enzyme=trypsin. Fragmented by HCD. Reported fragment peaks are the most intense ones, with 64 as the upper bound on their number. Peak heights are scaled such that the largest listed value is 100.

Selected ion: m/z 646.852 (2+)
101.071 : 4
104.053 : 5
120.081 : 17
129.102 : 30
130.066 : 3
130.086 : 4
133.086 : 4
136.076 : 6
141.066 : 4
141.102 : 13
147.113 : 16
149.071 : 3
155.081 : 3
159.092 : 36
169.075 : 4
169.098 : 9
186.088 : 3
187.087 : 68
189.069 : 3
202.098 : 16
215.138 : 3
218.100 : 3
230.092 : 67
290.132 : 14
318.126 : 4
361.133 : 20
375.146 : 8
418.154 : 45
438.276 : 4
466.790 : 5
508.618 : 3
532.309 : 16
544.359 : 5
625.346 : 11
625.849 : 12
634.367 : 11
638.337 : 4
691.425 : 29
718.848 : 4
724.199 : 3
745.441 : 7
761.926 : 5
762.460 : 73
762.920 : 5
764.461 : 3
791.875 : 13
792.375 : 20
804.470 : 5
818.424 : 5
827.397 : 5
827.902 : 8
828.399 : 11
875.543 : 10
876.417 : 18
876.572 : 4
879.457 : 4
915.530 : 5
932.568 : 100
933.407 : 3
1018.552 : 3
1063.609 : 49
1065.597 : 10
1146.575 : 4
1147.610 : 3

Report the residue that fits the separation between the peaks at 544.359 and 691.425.
Gap: 147.066 | Match: phenylalanine (F) | Residue mass: 147.068

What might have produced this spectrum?
(carb)-WMGIAFRIQK
ID confidence: 0.99

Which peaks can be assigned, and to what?
101.071 = imm Q, 104.053 = imm M, 120.081 = imm F, 129.102 = y(1)-H2O+, 130.086 = y(1)-NH3+, 147.113 = y(1)+, 159.092 = imm W, 189.069 = int. MG, 202.098 = a(1)+, 230.092 = b(1)+, 361.133 = b(2)+, 418.154 = b(3)+, 438.276 = y(7)++, 466.790 = y(8)++, 532.309 = y(9)++, 544.359 = y(4)+, 638.337 = precursor-NH3++, 691.425 = y(5)+, 745.441 = y(6)-NH3+, 762.460 = y(6)+, 875.543 = y(7)+, 915.530 = y(8)-NH3+, 932.568 = y(8)+, 1063.609 = y(9)+, 1146.575 = b(9)+